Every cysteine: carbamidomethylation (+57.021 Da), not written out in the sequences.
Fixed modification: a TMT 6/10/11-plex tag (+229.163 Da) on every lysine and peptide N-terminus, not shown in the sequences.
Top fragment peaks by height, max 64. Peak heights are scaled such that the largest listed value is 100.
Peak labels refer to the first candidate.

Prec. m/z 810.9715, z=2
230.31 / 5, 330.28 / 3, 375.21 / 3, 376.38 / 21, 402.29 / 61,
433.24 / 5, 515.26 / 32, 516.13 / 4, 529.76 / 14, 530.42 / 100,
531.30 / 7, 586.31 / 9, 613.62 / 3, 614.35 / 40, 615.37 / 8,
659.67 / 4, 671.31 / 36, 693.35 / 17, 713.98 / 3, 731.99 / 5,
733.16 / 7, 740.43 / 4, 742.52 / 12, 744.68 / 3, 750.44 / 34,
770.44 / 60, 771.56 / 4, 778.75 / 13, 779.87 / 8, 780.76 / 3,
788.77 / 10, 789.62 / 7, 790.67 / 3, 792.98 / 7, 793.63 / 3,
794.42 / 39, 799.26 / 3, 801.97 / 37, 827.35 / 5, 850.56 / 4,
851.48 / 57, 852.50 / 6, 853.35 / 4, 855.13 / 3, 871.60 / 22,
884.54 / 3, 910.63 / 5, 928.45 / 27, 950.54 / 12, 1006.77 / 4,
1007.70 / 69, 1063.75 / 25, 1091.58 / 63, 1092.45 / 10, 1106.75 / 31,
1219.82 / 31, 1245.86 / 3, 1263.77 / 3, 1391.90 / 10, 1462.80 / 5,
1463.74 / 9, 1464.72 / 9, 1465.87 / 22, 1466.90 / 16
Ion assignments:
| m/z | ion |
|---|---|
| 376.38 | y1 |
| 402.29 | b2 |
| 433.24 | y2 |
| 515.26 | b3 |
| 516.13 | b3 isotope |
| 530.42 | y3 |
| 531.30 | y3 isotope |
| 586.31 | a4 |
| 614.35 | b4 |
| 615.37 | b4 isotope |
| 671.31 | b5 |
| 693.35 | y4 |
| 742.52 | a6 |
| 750.44 | y5 |
| 770.44 | b6 |
| 771.56 | b6 isotope |
| 801.97 | parent-H2O 2+ |
| 851.48 | y6 |
| 852.50 | y6 isotope |
| 871.60 | b7 |
| 910.63 | b8-H2O |
| 928.45 | b8 |
| 950.54 | y7 |
| 1007.70 | y8 |
| 1091.58 | b9 |
| 1092.45 | b9 isotope |
| 1106.75 | y9 |
| 1219.82 | y10 |
| 1245.86 | b11 |
Assignment: GDIVGVTGYPGK (0.99)
Elemental formula: C68[13C]8H123N15[15N]2O21
Precursor error: -0.2 ppm
Matched intensity: 75%
Bonds covered: 10 of 11
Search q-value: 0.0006
From protein: Lysine--tRNA ligase (PAPYR_3512, A0ABQ8UMQ7)
Residues: 187-198
Taxon: Paratrimastix pyriformis
Order not shown by the fragments: G1-D2

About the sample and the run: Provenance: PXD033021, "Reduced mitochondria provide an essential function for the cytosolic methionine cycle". Taxonomy: Paratrimastix pyriformis. Conditions of this sample: material: cells; tmt channels: differential centrifugation subcellular fractions (LOPIT). Digestion was done with trypsin. Fragmentation: CID; instrument: Orbitrap Fusion. Fragment masses are of low resolution, good to about 0.5 m/z.